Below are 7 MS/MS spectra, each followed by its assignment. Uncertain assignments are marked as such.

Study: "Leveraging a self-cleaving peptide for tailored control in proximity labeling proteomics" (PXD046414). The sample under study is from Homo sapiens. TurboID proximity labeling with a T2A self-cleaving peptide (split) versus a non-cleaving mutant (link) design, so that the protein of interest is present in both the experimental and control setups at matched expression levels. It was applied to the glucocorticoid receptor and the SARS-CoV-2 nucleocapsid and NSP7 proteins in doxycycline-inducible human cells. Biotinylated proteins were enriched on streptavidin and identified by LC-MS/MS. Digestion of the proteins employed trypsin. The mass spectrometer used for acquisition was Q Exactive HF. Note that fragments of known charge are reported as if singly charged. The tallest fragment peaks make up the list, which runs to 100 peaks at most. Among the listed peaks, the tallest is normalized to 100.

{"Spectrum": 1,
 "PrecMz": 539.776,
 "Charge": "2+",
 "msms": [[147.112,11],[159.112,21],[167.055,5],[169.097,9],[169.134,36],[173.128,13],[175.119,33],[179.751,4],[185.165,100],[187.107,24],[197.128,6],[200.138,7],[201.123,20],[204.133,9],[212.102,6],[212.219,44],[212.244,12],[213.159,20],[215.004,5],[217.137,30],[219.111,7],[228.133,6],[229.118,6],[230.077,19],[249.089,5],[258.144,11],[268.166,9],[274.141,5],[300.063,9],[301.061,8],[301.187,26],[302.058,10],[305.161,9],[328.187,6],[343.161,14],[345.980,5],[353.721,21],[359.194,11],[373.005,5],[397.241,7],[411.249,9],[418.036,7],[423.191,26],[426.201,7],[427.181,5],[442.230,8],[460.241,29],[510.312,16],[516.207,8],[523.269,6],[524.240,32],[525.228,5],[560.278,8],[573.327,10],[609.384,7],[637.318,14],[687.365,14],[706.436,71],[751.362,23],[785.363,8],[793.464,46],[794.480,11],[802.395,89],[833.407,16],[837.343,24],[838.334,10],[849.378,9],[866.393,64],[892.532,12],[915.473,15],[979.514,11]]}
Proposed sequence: VLDNLTM(ox)EK, very high
Bonds covered: 6 of 8; Species: Homo sapiens
Annotation:
147.112  y1
185.165  a2
213.159  b2
258.144  y2-H2O
328.187  b3
343.161  int. LDN
359.194  y3-CH4SO
423.191  y3
442.230  b4
460.241  y4-CH4SO
524.240  y4
573.327  y5-CH4SO
637.318  y5
687.365  y6-CH4SO
751.362  y6
802.395  y7-CH4SO
849.378  y7-NH3
866.393  y7
915.473  y8-CH4SO

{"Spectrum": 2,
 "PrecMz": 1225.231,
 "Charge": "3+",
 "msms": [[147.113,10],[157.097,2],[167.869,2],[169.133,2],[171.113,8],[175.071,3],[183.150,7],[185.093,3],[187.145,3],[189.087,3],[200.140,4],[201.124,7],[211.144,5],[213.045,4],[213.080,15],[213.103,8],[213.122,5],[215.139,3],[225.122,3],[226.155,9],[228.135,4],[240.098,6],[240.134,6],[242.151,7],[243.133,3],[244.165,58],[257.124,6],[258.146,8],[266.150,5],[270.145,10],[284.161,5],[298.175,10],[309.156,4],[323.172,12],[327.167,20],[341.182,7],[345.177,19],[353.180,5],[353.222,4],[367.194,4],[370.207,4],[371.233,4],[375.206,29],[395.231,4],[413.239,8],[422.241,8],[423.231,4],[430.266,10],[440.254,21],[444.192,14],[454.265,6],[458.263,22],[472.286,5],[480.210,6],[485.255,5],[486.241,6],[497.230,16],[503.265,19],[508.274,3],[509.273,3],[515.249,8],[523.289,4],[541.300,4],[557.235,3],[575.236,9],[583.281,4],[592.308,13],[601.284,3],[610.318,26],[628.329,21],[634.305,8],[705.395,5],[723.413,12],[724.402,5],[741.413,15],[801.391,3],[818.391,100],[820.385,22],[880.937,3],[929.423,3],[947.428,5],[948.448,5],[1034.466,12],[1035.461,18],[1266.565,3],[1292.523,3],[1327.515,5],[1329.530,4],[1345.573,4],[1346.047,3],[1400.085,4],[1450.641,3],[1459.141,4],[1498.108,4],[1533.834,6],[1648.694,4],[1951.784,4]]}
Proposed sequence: no peptide assigned

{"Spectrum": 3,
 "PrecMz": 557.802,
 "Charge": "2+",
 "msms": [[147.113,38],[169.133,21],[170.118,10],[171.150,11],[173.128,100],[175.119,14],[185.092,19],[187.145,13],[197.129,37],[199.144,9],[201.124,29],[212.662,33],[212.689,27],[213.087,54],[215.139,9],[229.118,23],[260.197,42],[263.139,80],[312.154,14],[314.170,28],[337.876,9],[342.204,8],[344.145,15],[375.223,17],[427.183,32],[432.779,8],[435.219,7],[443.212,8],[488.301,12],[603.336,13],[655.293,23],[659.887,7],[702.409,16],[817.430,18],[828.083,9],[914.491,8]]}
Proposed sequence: SIPDVDLDLK, low; else SLPDVDLDLK, low
Annotation for the first candidate:
147.113  y1
173.128  a2
201.124  b2
260.197  y2
312.154  int. PDV
342.204  int. LDL
344.145  int. DLD
375.223  y3
427.183  int. PDVD
443.212  int. DVDL
488.301  y4
603.336  y5
655.293  int. PDVDLD
702.409  y6
817.430  y7
914.491  y8

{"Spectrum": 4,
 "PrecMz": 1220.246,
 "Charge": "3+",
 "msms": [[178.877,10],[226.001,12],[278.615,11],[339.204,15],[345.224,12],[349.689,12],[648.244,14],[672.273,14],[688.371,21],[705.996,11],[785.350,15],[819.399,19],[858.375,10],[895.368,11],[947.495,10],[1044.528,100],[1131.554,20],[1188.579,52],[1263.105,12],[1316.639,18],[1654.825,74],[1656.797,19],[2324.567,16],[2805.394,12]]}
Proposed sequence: QNMQYPNPGMGSAGNLLTEPLQQGSPQMGGQTGLR with an M+1 precursor, very low; else QN(deam)MQYPNPGMGSAGNLLTEPLQQGSPQMGGQTGLR, very low; else QNMQYPNPGMGSAGN(deam)LLTEPLQQGSPQMGGQTGLR, very low; else QNMQYPN(deam)PGMGSAGNLLTEPLQQGSPQMGGQTGLR, very low
Annotation for the first candidate:
339.204  int. PLQ
345.224  y3
648.244  b5-NH3
688.371  y7
819.399  y8
1044.528  y10
1131.554  y11
1188.579  y12
1316.639  y13
1654.825  y16

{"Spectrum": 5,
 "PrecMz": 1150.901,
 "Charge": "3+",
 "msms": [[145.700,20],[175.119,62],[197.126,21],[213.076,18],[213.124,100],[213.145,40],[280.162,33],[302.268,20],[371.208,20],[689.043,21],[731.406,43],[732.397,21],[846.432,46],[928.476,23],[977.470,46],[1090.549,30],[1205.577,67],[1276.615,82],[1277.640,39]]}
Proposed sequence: FTLM(ox)EQTLPVTVYEMDFLADLMDNSELIR, moderate; else FTLMEQTLPVTVYEM(ox)DFLADLMDNSELIR, very low
Species: Homo sapiens
Annotation for the first candidate:
175.119  y1
731.406  y6
846.432  y7
977.470  y8
1090.549  y9
1205.577  y10
1276.615  y11
1277.640  b11

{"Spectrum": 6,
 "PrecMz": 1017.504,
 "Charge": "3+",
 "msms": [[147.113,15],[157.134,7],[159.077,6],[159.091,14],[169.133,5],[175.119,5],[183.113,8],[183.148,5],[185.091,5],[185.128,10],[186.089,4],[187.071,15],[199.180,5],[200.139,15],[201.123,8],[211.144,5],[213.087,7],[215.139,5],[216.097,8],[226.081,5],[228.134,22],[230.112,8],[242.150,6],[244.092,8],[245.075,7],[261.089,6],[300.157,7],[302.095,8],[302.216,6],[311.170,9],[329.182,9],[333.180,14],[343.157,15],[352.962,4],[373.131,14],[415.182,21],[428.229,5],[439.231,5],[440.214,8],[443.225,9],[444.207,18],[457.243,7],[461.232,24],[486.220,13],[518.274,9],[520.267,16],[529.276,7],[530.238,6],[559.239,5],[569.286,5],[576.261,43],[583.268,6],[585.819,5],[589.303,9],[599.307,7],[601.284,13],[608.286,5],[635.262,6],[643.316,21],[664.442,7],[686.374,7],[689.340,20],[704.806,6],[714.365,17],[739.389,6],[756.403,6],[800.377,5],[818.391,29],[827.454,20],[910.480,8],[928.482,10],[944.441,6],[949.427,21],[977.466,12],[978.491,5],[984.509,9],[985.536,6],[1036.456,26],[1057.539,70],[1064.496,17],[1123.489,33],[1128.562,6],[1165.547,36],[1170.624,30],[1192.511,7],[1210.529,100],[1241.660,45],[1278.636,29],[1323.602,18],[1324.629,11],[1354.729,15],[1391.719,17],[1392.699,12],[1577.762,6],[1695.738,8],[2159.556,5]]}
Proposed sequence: KVEEDIITELALGEDAISSSMEIDQGEK with an M+1 precursor, high
Bonds covered: 19 of 27; Species: Homo sapiens
Annotation:
147.113  y1
157.134  int. LA-CO
159.077  int. GE-CO
183.113  int. IS-H2O
185.128  int. LA
187.071  int. GE
201.123  int. IS
211.144  b2-NH3
215.139  int. IT
216.097  int. DQ-CO
242.150  int. ALG
244.092  int. DQ
245.075  int. ED
261.089  int. ME
300.157  int. LGE
302.095  int. GED
333.180  y3
415.182  int. LGED
443.225  y4-H2O
444.207  y4-NH3
461.232  y4
486.220  int. EIDQ
520.267  b9-H2O^2
529.276  b9^2
559.239  y5-NH3
576.261  y5
583.268  b5-H2O
585.819  b10^2
601.284  b5
686.374  a6
689.340  y6
714.365  b6
800.377  y7-H2O
818.391  y7
827.454  b7
910.480  b8-H2O
928.482  b8
949.427  y8
1036.456  y9
1057.539  b9
1123.489  y10
1170.624  b10
1192.511  y11-H2O
1210.529  y11
1241.660  b11
1323.602  y12
1354.729  b12
1695.738  y16

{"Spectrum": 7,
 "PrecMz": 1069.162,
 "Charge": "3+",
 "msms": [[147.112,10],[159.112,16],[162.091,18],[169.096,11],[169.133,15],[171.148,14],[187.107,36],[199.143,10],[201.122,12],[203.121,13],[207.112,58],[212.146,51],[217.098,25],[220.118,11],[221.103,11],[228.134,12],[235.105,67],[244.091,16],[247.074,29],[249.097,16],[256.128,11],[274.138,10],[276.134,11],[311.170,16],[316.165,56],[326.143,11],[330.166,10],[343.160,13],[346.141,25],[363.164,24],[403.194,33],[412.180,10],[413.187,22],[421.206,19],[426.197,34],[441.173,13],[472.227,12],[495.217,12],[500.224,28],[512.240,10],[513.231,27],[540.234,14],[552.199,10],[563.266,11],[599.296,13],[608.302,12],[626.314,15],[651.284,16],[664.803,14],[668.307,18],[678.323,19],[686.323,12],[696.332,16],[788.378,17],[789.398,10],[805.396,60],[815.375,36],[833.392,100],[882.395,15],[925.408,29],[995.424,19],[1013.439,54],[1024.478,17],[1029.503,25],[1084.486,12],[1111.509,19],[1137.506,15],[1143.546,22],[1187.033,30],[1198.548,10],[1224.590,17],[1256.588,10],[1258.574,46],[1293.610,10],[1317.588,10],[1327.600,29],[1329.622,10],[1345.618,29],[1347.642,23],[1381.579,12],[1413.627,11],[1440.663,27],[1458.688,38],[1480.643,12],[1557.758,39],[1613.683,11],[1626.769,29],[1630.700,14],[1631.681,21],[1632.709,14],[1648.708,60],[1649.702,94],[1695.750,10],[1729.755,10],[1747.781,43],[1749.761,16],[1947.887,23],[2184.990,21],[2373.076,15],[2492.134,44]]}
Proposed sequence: FSVSFQHPVNDSLVCVVM(ox)D(-h2o)VQDSTHVSCK, very low; else FSVSFQHPVNDSLVCVVM(ox)DVQD(-h2o)STHVSCK, very low; else FSVSFQHPVNDSLVCVVM(ox)DVQDS(-h2o)THVSCK, very low; else FSVSFQHPVNDSLVCVVM(ox)DVQDSTHVS(-h2o)CK, very low
Annotation for the first candidate:
147.112  y1
159.112  int. SV-CO
169.096  int. SV-H2O
171.148  int. VV-CO
187.107  int. SV
199.143  int. VV
201.122  int. SL
207.112  a2
217.098  b2-H2O
228.134  int. VQ
235.105  b2
244.091  int. QD
256.128  int. SVS-H2O
274.138  int. SVS
276.134  int. FQ
311.170  int. PVN
316.165  b3-H2O
326.143  int. STH
343.160  int. VQD
363.164  int. SFQ
403.194  b4-H2O
421.206  b4
426.197  int. PVND
441.173  int. DSTH
500.224  int. SFQH
513.231  int. PVNDS
563.266  b10-H2O^2
626.314  int. PVNDSL
664.803  b12-NH3^2
678.323  b6-H2O
696.332  b6
805.396  a7
815.375  b7-H2O
833.392  b7
1029.503  b9
1143.546  b10
1187.033  y22^2
1258.574  b11
1327.600  b12-H2O
1345.618  b12
1440.663  b13-H2O
1458.688  b13
1557.758  b14
1630.700  y15-H2O
1631.681  y15-NH3
1648.708  y15
1649.702  y15+i
1729.755  y16-H2O
1747.781  y16
1947.887  y18
2184.990  b20-NH3
2373.076  y22
2492.134  y23-H2O